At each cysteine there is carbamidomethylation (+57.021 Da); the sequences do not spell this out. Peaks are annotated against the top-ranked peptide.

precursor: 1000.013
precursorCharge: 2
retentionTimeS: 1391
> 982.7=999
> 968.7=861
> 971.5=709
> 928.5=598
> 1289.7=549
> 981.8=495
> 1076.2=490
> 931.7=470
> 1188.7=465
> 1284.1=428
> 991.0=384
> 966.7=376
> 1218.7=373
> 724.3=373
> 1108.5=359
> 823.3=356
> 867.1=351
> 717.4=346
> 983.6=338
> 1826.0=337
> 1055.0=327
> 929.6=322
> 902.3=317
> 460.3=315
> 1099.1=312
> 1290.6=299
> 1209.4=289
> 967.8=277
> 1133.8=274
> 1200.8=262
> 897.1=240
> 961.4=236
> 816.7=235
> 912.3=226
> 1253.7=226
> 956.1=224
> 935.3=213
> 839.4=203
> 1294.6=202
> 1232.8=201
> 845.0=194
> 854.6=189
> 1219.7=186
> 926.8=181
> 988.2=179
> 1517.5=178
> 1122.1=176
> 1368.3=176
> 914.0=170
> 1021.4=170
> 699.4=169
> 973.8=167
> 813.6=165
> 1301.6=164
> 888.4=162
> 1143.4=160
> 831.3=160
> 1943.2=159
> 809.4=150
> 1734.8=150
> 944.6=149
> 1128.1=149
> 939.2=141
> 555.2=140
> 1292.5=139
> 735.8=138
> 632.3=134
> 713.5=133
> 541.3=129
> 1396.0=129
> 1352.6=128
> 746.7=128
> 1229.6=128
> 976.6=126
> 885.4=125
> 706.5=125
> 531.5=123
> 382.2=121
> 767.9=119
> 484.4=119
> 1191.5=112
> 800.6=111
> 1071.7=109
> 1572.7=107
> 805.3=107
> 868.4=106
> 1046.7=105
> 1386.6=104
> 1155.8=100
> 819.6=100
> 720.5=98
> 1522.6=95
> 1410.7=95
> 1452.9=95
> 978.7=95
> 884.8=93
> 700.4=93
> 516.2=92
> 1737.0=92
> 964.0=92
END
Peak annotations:
y4: 460.3
y6: 717.4
y11: 1218.7
y12: 1289.7
y15^2: 809.4
y16^2: 867.1
y17^2: 931.7
b3: 382.2
b8: 868.4
b13: 1410.7
y6-H2O: 699.4
y11-H2O: 1200.8
precursor-H2O^2: 991.0
y6-H2O 13C: 700.4
y11 13C: 1219.7
y12 13C: 1290.6
Call: HEDTNLASSTIIKEGIDR
Certainty: probable
Modifications: none | Formula: C83H139N25O32 | Calculated monoisotopic mass: 1998.0018 Da | Matched intensity: 19% | Backbone bonds with an ion: 9 of 17 | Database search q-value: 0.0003 | Order not fixed by the main ion series: T4-L6, S9-I12, G15-R18

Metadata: Species of origin: Rattus norvegicus. Sample details: strain: Brown Norway; material: retina. Proteins were subjected to digestion with trypsin. Data acquired on LTQ Orbitrap Velos. Fragments were measured at unit resolution, so match them within 0.5 m/z.